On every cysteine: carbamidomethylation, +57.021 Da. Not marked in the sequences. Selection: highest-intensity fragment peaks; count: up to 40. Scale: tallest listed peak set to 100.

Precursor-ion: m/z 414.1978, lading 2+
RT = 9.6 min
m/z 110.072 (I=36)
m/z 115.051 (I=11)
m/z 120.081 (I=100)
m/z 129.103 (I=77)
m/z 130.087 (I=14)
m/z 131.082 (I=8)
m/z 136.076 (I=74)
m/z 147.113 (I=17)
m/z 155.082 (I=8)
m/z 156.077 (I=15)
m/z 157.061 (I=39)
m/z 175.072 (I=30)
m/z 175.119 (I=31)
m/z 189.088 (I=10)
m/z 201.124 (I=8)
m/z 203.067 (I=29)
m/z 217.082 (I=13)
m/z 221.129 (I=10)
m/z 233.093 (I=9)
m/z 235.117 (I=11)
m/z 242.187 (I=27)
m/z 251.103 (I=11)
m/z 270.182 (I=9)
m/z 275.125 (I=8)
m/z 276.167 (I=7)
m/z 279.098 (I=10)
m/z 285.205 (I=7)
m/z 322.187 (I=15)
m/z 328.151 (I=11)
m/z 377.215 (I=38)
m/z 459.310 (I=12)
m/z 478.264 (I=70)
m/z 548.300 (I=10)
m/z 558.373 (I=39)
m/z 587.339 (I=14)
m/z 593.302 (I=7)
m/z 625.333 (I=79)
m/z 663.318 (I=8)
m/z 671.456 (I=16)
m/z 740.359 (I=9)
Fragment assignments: 175.12 y1 +R, 276.17 y2 +T, 377.22 y3 +T, 478.26 y4 +T, 625.33 y5 +F, 740.36 y6 +D, 203.07 b2 +SD, 175.07 a2, 120.08 imm F
Suggested sequence: SDFTTTR (0.99)
Modifications: none
Elemental formula: C34H54N10O14
Intensity explained: 41%
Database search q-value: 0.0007
Order not fixed by the main ion series: none

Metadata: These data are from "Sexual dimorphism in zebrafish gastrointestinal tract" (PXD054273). Material from Danio rerio was analysed. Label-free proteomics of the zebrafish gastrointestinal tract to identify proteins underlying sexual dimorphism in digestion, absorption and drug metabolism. Conditions of this sample: material: gastrointestinal tract. The protease used was trypsin. Peptides were fragmented with HCD and the spectra were recorded on Q Exactive HF.